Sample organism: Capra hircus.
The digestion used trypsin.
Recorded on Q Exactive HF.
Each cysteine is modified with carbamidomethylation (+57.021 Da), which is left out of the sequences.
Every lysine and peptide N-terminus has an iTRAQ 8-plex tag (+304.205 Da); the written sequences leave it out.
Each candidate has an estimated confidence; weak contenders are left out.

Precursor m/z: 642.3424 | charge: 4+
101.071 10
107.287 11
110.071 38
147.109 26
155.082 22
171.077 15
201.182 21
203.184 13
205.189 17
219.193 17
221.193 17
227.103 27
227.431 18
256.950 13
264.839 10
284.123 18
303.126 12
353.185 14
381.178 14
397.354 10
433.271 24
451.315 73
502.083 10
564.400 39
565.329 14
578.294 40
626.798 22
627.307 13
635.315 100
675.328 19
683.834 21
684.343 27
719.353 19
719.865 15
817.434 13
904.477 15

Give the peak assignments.
- 451.315: y1
- 564.400: y2
- 565.329: y8++
- 433.271: b1
- 817.434: b4
- 904.477: b5
- 578.294: b7++
- 635.315: b8++
- 683.834: b9++
- 719.353: b10++
- 626.798: b8-NH3++
- 675.328: b9-NH3++
- 155.082: internal-PG
- 227.103: internal-PE
- 284.123: internal-GPE
- 381.178: internal-PGPE
- 101.071: imm(Q)
- 110.071: imm(H)

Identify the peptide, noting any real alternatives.
QQQQSHNNPAPGPEGQLK (99%)